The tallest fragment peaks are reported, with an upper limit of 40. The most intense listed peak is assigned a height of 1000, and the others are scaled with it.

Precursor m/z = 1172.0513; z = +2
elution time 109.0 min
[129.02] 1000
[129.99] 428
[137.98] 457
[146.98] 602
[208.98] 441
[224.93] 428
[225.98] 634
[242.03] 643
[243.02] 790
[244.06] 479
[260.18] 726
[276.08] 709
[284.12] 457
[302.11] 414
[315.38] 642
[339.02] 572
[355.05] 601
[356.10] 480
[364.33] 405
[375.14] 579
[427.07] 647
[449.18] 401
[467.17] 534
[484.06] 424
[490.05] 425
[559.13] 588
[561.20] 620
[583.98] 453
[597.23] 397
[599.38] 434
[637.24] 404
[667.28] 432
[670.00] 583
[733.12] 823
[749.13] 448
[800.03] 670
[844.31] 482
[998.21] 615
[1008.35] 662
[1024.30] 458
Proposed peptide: KNLQDAENFFQFQGDADDLK
Reliability: near certain
Chemical formula: C103H151N27O36 | Calculated mass: 2342.0815 Da | Matched intensity: 38% | Backbone bonds with an ion: 9 of 19 | Source protein: Spectrin beta chain, erythrocytic (SPTB, P11277)
Matched peaks: 129.02 y1-H2O+; 146.98 y1+; 225.98 b2-NH3+; 242.03 y2-H2O+; 243.02 b2+; 260.18 y2+; 375.14 y3+; 467.17 b4-NH3+; 484.06 b4+; 490.05 y4+; 561.20 y5+; 733.12 y7+; 1008.35 y9+

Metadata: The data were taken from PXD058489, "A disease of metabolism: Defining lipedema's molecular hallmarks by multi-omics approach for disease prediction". Derived from Homo sapiens. Sample conditions: run type: fraction series; material: subcutaneous adipose tissue; fraction: gel slice 1. The digesting enzyme was trypsin. MS used: Orbitrap Fusion Lumos. Fragment tolerance: 0.5 m/z.